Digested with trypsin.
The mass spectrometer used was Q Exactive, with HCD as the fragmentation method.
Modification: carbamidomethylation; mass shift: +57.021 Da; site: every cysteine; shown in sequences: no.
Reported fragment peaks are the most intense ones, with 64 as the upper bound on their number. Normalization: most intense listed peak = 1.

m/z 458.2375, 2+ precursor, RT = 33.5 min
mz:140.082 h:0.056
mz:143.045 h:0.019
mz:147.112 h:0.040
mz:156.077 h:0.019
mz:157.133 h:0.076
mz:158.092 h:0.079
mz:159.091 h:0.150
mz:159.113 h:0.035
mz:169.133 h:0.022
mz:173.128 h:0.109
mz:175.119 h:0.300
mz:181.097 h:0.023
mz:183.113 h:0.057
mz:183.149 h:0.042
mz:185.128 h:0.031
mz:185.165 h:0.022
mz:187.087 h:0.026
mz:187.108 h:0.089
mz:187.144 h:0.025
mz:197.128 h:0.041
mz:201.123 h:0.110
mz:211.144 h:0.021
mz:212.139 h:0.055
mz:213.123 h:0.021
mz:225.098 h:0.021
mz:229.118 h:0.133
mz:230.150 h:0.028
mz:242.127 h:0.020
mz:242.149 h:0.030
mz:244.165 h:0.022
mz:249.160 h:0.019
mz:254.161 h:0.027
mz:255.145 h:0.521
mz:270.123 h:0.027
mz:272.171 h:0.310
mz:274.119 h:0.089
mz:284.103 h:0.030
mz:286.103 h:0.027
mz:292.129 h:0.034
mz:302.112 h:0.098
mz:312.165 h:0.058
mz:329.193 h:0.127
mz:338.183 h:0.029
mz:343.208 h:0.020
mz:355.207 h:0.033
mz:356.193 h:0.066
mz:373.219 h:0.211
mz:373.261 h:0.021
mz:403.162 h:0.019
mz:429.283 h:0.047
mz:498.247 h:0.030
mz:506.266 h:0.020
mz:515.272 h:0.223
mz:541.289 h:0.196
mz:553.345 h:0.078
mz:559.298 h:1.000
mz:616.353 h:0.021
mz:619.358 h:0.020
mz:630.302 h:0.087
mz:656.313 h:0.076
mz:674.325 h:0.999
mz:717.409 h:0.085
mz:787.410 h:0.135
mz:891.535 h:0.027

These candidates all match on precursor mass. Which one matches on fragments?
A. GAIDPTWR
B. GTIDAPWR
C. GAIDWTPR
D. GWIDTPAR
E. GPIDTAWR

Option C.

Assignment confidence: 99%
Ions assigned: 175.119: y1 | 272.171: y2 | 373.219: y3 | 559.298: y4 | 674.325: y5 | 787.410: y6 | 242.149: b3 | 158.092: y1-NH3 | 254.161: y2-H2O | 255.145: y2-NH3 | 355.207: y3-H2O | 356.193: y3-NH3 | 541.289: y4-H2O | 656.313: y5-H2O | 157.133: internal AI-CO | 185.128: internal AI | 201.123: internal ID-CO | 229.118: internal ID | 274.119: internal DW-CO | 302.112: internal DW | 403.162: internal DWT | 159.091: W immonium